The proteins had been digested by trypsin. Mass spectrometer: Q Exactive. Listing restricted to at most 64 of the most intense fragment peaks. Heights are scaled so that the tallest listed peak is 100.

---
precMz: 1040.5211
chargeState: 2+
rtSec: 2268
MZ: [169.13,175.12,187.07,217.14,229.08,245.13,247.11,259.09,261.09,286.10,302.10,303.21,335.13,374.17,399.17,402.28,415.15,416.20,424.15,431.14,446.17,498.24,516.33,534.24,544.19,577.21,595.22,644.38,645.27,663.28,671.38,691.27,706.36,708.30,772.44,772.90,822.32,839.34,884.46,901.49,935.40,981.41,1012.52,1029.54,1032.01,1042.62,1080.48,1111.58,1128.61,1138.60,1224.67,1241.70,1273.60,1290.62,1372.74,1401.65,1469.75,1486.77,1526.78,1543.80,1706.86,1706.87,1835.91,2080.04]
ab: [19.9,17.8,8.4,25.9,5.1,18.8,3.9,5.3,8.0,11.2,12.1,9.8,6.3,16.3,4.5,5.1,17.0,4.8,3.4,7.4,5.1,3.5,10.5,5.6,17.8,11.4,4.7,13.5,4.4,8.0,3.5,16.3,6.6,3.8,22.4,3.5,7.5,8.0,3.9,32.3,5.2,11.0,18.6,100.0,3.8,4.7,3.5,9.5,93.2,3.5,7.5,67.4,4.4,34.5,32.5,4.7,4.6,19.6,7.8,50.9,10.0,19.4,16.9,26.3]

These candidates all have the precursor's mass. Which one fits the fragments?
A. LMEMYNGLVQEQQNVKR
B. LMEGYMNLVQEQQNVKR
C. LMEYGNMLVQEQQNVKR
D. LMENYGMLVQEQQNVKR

Choice C, LMEYGNMLVQEQQNVKR. How many b and y ions does each candidate match? 15 for A, 16 for B, 19 for C and 17 for D.

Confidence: 0.99
Annotated peaks: 175.12 y1 | 217.14 a2 | 245.13 b2 | 261.09 internal ME | 303.21 y2 | 335.13 internal YGN | 374.17 b3 | 402.28 y3 | 416.20 internal GNML | 424.15 internal MEY | 516.33 y4 | 644.38 y5 | 691.27 b6-NH3 | 708.30 b6 | 772.44 y6 | 822.32 b7-NH3 | 839.34 b7 | 884.46 y7-NH3 | 901.49 y7 | 935.40 b8-NH3 | 1012.52 y8-NH3 | 1029.54 y8 | 1032.01 precursor-NH3++ | 1111.58 y9-NH3 | 1128.61 y9 | 1224.67 y10-NH3 | 1241.70 y10 | 1372.74 y11 | 1469.75 y12-NH3 | 1486.77 y12 | 1526.78 y13-NH3 | 1543.80 y13 | 1706.86 y14 | 1835.91 y15 | 2080.04 precursor